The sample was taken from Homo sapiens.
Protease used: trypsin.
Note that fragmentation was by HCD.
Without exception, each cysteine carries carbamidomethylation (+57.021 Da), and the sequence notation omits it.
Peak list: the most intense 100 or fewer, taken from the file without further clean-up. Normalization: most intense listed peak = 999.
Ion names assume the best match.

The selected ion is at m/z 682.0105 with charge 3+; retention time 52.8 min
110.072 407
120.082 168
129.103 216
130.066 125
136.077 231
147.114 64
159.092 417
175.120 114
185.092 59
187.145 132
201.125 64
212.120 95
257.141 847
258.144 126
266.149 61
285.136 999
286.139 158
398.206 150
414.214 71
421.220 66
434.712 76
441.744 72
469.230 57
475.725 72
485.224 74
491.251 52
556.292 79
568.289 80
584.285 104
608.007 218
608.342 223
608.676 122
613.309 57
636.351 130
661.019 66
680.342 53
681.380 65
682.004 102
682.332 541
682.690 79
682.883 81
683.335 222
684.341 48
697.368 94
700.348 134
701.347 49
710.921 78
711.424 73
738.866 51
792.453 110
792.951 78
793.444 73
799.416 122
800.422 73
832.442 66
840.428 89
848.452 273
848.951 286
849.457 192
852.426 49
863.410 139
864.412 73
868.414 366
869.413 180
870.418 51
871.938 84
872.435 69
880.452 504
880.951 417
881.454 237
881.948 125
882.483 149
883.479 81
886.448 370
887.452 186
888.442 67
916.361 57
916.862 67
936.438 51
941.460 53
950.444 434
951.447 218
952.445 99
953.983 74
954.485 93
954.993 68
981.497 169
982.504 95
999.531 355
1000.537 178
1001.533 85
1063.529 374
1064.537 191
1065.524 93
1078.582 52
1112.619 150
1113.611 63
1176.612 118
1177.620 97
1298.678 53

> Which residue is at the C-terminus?
Arginine (R).

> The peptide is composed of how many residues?
Number of residues: 16.

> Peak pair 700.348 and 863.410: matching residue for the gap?
The gap amounts to 163.062; the matching residue is tyrosine (Y) at residue mass 163.063.

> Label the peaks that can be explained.
110.072 imm(H), 120.082 imm(F), 136.077 imm(Y), 159.092 imm(W), 175.120 y1, 185.092 internal PS, 201.125 internal IS, 257.141 a2, 258.144 a2 iso1, 285.136 b2, 286.139 b2 iso1, 398.206 internal PSVN, 414.214 internal NWL, 421.220 y3-CH4SO, 434.712 b7^2, 475.725 y7^2, 485.224 y3, 491.251 b8^2, 568.289 b5, 584.285 internal PSVNW, 613.309 y4, 636.351 y5-CH4SO, 697.368 internal PSVNWL, 700.348 y5, 701.347 y5 iso1, 738.866 y11^2, 799.416 y6-CH4SO, 800.422 y6-CH4SO iso1, 848.452 y14-CH4SO^2, 848.951 y14-CH4SO^2 iso1, 849.457 y14-CH4SO^2 iso2, 863.410 y6, 864.412 y6 iso1, 868.414 b7, 869.413 b7 iso1, 870.418 b7 iso2, 871.938 y14-NH3^2, 872.435 y14-NH3^2 iso1, 880.452 y14^2, 880.951 y14^2 iso1, 881.454 y14^2 iso2, 881.948 y14^2 iso3, 886.448 y7-CH4SO, 887.452 y7-CH4SO iso1, 950.444 y7, 951.447 y7 iso1, 952.445 y7 iso2, 953.983 y15^2, 954.485 y15^2 iso1, 954.993 y15^2 iso2, 981.497 b8, 982.504 b8 iso1, 999.531 y8-CH4SO, 1000.537 y8-CH4SO iso1, 1001.533 y8-CH4SO iso2, 1063.529 y8, 1064.537 y8 iso1, 1112.619 y9-CH4SO, 1176.612 y9, 1177.620 y9 iso1

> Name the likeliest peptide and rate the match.
1. HFPSVNWLISYSKYM[Oxidation]R 99%